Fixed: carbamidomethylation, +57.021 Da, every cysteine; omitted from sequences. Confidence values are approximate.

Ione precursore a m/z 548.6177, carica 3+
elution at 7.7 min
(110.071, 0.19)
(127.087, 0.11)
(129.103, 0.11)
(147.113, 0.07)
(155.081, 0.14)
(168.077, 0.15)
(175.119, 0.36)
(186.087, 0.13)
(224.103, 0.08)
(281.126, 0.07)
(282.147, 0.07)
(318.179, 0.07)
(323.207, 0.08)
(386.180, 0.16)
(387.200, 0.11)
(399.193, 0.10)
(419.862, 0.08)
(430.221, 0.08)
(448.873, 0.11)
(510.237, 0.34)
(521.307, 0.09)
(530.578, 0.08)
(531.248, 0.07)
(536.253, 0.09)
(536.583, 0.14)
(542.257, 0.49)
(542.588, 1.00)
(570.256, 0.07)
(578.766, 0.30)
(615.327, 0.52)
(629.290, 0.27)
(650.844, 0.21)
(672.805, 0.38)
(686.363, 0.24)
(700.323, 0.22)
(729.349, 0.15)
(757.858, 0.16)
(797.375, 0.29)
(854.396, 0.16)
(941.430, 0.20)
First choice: GSQAAPSAHRPGPAPSR (0.90)
Modifications: none | Chemical formula: C68H110N26O22 | Mass error: +1.5 ppm | Explained intensity: 20% | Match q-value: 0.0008 | Precursor neutral mass: 1642.831 Da | Order taken from the database: G1-Q3, P6-S16
Annotation:
- y12^2, 615.327
- y1, 175.119
- y14^2, 686.363
- y13^2, 650.844
- H immonium, 110.071

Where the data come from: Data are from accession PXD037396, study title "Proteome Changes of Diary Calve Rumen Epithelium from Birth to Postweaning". Material from Bos taurus was analysed. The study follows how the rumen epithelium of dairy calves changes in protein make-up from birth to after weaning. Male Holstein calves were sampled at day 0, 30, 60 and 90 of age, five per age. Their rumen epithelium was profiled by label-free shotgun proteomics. Sample details: strain: Holstein; material: rumen epithelium. The proteins underwent trypsin digestion. MS2 spectra: HCD, acquired on Q Exactive HF.